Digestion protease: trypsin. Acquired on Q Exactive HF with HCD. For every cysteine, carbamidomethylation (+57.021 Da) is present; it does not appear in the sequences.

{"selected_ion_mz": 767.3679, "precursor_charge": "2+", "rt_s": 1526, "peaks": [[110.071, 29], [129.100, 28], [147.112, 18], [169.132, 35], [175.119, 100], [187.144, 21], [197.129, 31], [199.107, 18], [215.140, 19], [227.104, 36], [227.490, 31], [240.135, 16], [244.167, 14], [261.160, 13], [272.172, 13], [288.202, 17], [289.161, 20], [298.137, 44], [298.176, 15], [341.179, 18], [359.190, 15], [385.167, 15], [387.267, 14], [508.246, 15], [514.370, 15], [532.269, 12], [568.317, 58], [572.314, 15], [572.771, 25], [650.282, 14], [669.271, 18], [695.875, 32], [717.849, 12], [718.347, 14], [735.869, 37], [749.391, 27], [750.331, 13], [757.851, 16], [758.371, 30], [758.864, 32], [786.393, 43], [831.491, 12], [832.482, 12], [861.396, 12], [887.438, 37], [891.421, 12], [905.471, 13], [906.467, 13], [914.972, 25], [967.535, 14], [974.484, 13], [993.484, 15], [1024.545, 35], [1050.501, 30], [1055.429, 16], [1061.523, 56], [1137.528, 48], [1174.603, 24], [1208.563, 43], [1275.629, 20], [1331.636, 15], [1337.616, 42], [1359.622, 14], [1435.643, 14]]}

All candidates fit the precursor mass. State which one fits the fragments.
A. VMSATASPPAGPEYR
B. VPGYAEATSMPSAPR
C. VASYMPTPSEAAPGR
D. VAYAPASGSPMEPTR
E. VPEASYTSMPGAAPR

The peptide is VPEASYTSMPGAAPR (E). The counts of b and y ions that match are 3 for A, 6 for B, 3 for C, 3 for D and 12 for E.

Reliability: 0.99
Identified fragments: 175.119 y1+, 272.172 y2+, 568.317 y6+, 786.393 y8+, 887.438 y9+, 1050.501 y10+, 1137.528 y11+, 1208.563 y12+, 1337.616 y13+, 717.849 y14++, 197.129 b2+, 1359.622 b14+, 169.132 a2+, 298.176 a3+, 1331.636 a14+, 758.371 parent-H2O++, 758.864 parent-NH3++, 240.135 int. AAP, 298.137 int. PEA, 718.347 y14++ isotope